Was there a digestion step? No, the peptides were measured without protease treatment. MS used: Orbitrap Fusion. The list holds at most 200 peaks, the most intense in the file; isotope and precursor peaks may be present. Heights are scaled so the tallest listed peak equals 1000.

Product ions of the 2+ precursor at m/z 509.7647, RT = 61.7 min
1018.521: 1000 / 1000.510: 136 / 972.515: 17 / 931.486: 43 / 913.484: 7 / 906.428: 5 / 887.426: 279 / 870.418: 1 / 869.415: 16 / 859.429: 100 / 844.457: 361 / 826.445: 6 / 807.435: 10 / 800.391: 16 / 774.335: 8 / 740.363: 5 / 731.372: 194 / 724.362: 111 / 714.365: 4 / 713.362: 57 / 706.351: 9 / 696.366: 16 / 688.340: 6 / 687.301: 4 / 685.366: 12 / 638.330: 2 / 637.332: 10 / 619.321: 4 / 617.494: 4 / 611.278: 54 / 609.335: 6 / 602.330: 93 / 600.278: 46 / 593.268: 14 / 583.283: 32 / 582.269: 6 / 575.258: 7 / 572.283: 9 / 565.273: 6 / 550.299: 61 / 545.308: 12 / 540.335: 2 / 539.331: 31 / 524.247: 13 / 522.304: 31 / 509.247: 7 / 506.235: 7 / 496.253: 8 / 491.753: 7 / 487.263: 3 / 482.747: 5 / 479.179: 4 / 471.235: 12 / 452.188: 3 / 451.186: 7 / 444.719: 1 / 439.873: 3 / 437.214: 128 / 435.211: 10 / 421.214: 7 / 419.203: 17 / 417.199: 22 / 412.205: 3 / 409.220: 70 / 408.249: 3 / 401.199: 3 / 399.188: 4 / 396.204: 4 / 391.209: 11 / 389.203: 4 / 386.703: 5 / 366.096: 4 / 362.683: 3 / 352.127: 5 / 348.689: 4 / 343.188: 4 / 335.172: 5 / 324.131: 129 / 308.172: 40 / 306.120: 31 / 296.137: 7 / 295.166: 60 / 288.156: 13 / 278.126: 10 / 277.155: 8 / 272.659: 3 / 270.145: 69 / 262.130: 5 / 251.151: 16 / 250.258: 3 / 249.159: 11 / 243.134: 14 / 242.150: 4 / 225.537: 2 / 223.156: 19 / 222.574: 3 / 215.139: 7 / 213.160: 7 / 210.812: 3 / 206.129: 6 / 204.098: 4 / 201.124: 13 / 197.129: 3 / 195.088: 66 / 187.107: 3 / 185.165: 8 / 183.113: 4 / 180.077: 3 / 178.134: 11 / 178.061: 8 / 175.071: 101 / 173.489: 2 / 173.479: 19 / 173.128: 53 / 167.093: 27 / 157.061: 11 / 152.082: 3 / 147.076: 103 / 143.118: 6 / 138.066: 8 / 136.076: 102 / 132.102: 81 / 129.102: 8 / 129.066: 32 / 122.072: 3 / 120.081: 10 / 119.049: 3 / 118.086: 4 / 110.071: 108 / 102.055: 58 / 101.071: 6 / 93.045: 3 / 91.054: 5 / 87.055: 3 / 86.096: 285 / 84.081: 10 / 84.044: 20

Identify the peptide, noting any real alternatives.
SSLEGHIYL
Reliability: 99%

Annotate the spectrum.
132.102 y1; 295.166 y2; 408.249 y3; 545.308 y4; 602.330 y5; 731.372 y6; 844.457 y7; 931.486 y8; 175.071 b2; 288.156 b3; 417.199 b4; 611.278 b6; 724.362 b7; 362.683 b7++; 887.426 b8; 277.155 y2-H2O; 713.362 y6-H2O; 826.445 y7-H2O; 913.484 y8-H2O; 157.061 b2-H2O; 270.145 b3-H2O; 399.188 b4-H2O; 593.268 b6-H2O; 706.351 b7-H2O; 869.415 b8-H2O; 435.211 b8-H2O++; 147.076 a2; 389.203 a4; 583.283 a6; 696.366 a7; 859.429 a8; 1018.521 p; 167.093 int(GH-CO); 173.128 int(SL-CO); 183.113 int(SL-H2O); 195.088 int(GH); 201.124 int(SL); 215.139 int(LE-CO); 223.156 int(HI-CO); 243.134 int(LE); 251.151 int(HI); 306.120 int(EGH-H2O); 308.172 int(GHI); 324.131 int(EGH); 437.214 int(LEGH); 471.235 int(GHIY); 84.044 immonium E-H2O; 86.096 immonium L/I; 102.055 immonium E; 110.071 immonium H; 136.076 immonium Y; 714.365 y6-H2O M+1; 870.418 b8-H2O M+1

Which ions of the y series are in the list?
y1, y2, y3, y4, y5, y6, y7 and y8.